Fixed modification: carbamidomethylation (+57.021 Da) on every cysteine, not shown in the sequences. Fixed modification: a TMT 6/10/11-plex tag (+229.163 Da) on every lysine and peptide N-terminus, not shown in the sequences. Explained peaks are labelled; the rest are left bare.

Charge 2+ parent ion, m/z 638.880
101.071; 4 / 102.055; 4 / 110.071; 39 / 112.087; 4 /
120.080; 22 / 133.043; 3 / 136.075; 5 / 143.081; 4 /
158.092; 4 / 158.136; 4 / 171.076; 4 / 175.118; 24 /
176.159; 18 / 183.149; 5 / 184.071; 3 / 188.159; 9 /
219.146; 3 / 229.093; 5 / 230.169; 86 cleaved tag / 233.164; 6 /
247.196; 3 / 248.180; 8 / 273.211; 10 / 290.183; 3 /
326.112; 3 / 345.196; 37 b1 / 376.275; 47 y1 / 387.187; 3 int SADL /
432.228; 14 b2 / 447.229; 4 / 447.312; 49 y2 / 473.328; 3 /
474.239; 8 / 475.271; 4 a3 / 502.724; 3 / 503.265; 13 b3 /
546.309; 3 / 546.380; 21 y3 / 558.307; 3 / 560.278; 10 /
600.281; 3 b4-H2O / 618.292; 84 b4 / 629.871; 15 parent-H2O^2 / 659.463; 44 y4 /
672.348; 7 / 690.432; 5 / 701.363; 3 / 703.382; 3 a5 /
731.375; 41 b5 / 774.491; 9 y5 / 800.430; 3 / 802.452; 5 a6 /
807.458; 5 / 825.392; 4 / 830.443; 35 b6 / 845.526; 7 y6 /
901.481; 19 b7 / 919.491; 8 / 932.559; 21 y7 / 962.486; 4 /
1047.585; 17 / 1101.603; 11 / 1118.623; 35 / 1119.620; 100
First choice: DSADLVAK
Reliability: 99%
Modified residues: only the fixed ones | Theoretical neutral mass: 1275.7440 Da | Bond coverage: 7 of 7 | Residues the ladder does not order: none

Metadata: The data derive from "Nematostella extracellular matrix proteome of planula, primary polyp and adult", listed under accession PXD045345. The analysed material came from Nematostella vectensis. Enzyme used for proteolysis: trypsin. Instrument = Q Exactive.